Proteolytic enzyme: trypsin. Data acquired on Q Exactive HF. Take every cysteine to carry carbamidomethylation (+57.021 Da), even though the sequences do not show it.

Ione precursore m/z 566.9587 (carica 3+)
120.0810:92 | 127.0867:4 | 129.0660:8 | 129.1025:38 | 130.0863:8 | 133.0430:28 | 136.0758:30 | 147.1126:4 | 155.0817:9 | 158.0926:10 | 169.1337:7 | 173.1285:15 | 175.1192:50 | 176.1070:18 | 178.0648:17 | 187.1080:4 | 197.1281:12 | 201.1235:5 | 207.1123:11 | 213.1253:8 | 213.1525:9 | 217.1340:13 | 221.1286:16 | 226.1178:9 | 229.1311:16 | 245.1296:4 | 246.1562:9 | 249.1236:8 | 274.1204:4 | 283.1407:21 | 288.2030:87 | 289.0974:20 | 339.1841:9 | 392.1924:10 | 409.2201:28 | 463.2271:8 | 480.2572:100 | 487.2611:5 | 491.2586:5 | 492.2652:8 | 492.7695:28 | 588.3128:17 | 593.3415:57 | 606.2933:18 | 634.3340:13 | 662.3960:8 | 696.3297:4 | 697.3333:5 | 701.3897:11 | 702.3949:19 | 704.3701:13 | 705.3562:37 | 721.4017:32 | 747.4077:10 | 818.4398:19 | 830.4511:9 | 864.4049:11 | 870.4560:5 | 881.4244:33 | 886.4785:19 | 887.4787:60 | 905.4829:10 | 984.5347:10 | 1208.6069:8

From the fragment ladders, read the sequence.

The precursor ion at m/z 566.9587 carries charge 3+, so its neutral mass is 1697.854 Da.

Stepping through the y ions from the C-terminus, beginning from water plus a proton (19.018):
y1 175.1192: +156.1014 = R
y2 246.1562: +71.0370 = A
y3 409.2201: +163.0639 = Y
y4 480.2572: +71.0371 = A
y5 593.3415: +113.0843 = L/I
y6 721.4017: +128.0602 = Q
y7 881.4244: +160.0227 = C(+57.02)
y? 1208.6069: +327.1825 = a gap of unknown composition
Remaining mass between the last y ion and MH+: 490.25 = a gap of unknown composition

The b ions, taken from the N-terminus, build up from a proton (1.007):
b2 249.1236: +248.1163 = a gap consistent with F + T
b4 491.2586: +242.1350 = a gap consistent with E + L/I, or K + N
b5 606.2933: +115.0347 = D
b6 705.3562: +99.0629 = V
b7 818.4398: +113.0836 = L/I

What the steps support is [248.1163 Da][242.1350 Da]DVLCQLAYAR; they leave the rest open. L = Leu or Ile.

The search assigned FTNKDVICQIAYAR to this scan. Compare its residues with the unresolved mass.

248.1163: FT, 248.116 by calculation
242.1350: NK, 242.138 by calculation
Calculated mass 1697.856 Da; observed 1697.854 Da.

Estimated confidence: 0.99
Peaks accounted for: 120.08 imm. F, 133.04 imm. C(cam), 136.08 imm. Y, 158.09 y1-NH3, 175.12 y1, 221.13 a2, 229.13 y2-NH3, 246.16 y2, 249.12 b2, 274.12 int. IC, 289.10 int. CQ, 392.19 y3-NH3, 409.22 y3, 463.23 y4-NH3, 480.26 y4, 491.26 b4, 593.34 y5, 606.29 b5, 704.37 y6-NH3, 705.36 b6, 721.40 y6, 818.44 b7, 864.40 y7-NH3, 881.42 y7, 1208.61 y10